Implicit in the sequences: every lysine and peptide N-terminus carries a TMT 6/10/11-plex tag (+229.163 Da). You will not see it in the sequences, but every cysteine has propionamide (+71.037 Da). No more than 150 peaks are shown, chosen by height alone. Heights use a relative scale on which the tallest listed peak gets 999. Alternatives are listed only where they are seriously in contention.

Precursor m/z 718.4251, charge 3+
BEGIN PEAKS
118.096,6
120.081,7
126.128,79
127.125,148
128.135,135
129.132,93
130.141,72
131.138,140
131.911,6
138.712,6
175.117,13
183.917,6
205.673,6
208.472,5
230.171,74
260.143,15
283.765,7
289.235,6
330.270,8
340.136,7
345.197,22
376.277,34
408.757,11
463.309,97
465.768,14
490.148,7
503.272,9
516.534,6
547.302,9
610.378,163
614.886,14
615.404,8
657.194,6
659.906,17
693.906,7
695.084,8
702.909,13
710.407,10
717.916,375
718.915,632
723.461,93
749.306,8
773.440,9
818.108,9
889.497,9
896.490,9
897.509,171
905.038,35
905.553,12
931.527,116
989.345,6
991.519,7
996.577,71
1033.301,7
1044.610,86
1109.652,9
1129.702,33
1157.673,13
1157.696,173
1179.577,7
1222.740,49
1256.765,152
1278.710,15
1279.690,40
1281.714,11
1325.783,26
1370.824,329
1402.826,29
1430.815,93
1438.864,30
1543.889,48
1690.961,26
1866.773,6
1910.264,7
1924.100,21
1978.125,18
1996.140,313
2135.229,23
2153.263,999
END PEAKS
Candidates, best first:
  DNKDLIVCLFSK [99%]
Mods: only the fixed ones
Theoretical neutral mass: 2152.2534 Da
Mass error: +0.0 ppm
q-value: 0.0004
From protein: Unconventional myosin-Id (Myo1d, Q5SYD0)
Protein positions: 923-934
Taxon: Mus musculus
Neutral mass: 2152.253 Da
Order taken from the database: N2-K3
Ions assigned: 120.081 is immonium F, 126.128 is reporter, 127.125 is reporter, 128.135 is reporter, 129.132 is reporter, 130.141 is reporter, 131.138 is reporter, 230.171 is tag ion, 345.197 is b(1), 376.277 is y(1), 408.757 is b(3)^2+, 463.309 is y(2), 610.378 is y(3), 723.461 is y(4), 889.497 is b(11)^2+, 897.509 is y(5), 905.038 is y(11)^2+, 931.527 is b(4), 996.577 is y(6), 1044.610 is b(5), 1109.652 is y(7), 1129.702 is a(6), 1157.696 is b(6), 1222.740 is y(8), 1256.765 is b(7), 1430.815 is b(8), 1543.889 is b(9), 1690.961 is b(10), 2153.263 is prec

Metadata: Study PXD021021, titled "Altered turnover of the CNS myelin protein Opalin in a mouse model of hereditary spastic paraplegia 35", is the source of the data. The sample under study is from Mus musculus. Sample conditions: material: brain myelin; mixed conditions: wild type and FA2H knockout at 6, 13 and 17 months. Proteolytic enzyme: trypsin. Analysis was carried out on LTQ Orbitrap Velos. Charge deconvolution was applied to those fragments whose charge was readable.